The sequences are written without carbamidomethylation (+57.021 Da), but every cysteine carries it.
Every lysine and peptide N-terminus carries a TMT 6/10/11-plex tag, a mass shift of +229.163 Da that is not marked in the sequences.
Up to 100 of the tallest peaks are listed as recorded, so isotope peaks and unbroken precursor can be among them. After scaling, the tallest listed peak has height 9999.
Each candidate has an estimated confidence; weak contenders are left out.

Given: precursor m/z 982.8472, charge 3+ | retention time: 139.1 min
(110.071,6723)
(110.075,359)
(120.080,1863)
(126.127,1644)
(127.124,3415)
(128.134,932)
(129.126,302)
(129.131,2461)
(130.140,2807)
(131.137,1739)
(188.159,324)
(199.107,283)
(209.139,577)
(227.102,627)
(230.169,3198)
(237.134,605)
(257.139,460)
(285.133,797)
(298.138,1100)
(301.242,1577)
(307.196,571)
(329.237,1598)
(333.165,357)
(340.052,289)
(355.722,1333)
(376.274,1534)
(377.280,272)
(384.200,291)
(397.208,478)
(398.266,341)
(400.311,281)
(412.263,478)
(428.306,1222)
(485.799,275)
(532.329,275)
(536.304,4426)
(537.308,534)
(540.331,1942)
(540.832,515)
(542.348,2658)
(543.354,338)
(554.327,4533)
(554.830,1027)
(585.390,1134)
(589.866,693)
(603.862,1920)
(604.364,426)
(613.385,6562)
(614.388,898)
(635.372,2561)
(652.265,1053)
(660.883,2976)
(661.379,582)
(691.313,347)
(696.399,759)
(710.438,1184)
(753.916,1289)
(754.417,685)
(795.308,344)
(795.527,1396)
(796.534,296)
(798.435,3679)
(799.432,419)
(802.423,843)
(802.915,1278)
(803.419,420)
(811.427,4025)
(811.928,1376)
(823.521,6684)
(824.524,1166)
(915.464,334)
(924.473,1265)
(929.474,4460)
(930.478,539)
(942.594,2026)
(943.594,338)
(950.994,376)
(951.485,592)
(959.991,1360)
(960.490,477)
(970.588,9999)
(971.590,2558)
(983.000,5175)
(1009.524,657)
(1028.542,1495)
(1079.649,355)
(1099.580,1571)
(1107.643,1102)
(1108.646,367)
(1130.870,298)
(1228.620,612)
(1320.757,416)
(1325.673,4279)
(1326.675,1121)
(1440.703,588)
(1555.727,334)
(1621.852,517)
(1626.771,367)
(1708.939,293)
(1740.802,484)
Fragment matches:
376.274  y1
536.304  y2
635.372  y3
798.435  y4
929.474  y5
1028.542  y6
1099.580  y7
1228.620  y8
1325.673  y9
1440.703  y10
1555.727  y11
1626.771  y12
1740.802  y13
329.237  b1
428.306  b2
542.348  b3
613.385  b4
710.438  b5
823.521  b6
970.588  b7
1107.643  b8
554.327  b8 2+
603.862  b9 2+
1320.757  b10
660.883  b10 2+
696.399  b11 2+
753.916  b12 2+
1621.852  b13
811.427  b13 2+
924.473  b15 2+
959.991  b16 2+
1009.524  b17 2+
802.423  b13-H2O 2+
802.915  b13-NH3 2+
915.464  b15-H2O 2+
950.994  b16-H2O 2+
951.485  b16-NH3 2+
301.242  a1
400.311  a2
585.390  a4
795.527  a6
942.594  a7
1079.649  a8
199.107  internal PE-CO
209.139  internal HV-CO
227.102  internal PE
237.134  internal HV
257.139  internal FH-CO
285.133  internal FH
298.138  internal PEA
384.200  internal FHV
397.208  internal PEAV
691.313  internal PEAVMY
110.071  immonium H
120.080  immonium F
230.169  tag ion
126.127  tag reporter
127.124  tag reporter
128.134  tag reporter
129.126  tag reporter
129.131  tag reporter
130.140  tag reporter
131.137  tag reporter
377.280  y1 isotope
537.308  y2 isotope
543.354  b3 isotope
554.830  b8 2+ isotope
604.364  b9 2+ isotope
614.388  b4 isotope
661.379  b10 2+ isotope
754.417  b12 2+ isotope
796.534  a6 isotope
799.432  y4 isotope
803.419  b13-NH3 2+ isotope
811.928  b13 2+ isotope
824.524  b6 isotope
930.478  y5 isotope
943.594  a7 isotope
960.490  b16 2+ isotope
971.590  b7 isotope
1108.646  b8 isotope
1326.675  y9 isotope
Candidate peptides: {"VVNAPIFHVNADDPEAVMYVCK": "99%"}
PTMs: only the fixed ones; Elemental formula: C127[13C]8H210N30[15N]2O37S2; Calculated mass: 2945.5185 Da; Mass error: +0.4 ppm; Explained intensity: 90%; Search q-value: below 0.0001; Protein: 2-oxoglutarate dehydrogenase complex component E1 (OGDH, A0ABI7XWC9); Residues: 659-680; Order not fixed by the main ion series: none

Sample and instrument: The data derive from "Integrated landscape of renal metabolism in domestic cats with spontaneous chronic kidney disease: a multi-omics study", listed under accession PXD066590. Sample organism: Felis catus. Recorded for this sample: material: kidney cortex. Enzyme used for proteolysis: trypsin. Instrument: Orbitrap Fusion Lumos.